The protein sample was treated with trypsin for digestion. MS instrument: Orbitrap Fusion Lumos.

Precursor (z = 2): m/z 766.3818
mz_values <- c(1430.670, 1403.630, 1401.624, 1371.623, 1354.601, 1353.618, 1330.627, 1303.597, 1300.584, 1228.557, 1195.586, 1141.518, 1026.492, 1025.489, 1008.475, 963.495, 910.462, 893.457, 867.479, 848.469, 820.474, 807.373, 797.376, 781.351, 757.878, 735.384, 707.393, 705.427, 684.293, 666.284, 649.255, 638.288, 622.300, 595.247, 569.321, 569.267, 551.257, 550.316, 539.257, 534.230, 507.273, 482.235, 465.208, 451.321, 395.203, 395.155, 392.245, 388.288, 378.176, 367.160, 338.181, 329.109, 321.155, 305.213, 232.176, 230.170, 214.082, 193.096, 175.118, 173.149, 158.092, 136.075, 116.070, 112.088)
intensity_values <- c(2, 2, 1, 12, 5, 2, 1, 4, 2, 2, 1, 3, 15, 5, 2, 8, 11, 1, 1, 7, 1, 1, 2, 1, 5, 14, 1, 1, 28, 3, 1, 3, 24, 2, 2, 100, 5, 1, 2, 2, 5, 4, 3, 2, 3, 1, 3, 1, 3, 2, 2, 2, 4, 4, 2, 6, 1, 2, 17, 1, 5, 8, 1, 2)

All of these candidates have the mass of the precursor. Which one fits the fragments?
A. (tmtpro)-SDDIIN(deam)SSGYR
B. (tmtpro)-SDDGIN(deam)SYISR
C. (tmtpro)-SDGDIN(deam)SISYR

Answer: A
Matches (b and y ions) = 15 for A, 6 for B and 5 for C.

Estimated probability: 99%
Fragment ions: 569.267 y_5; 684.293 y_6; 622.300 b_3; 175.118 y_1; 735.384 b_4; 910.462 y_8; 963.495 b_6; 136.075 imm. Y; 848.469 b_5; 551.257 y_5-18; 158.092 y_1-17; 507.273 b_2; 1025.489 y_9; 321.155 y_2-17; 305.213 cleaved tag; 482.235 y_4; 666.284 y_6-18; 378.176 y_3-17; 392.245 b_1; 465.208 y_4-17; 395.203 y_3; 112.088 imm. R-17; 797.376 y_7; 338.181 y_2; 820.474 a_5; 395.155 int. SSGY; 707.393 a_4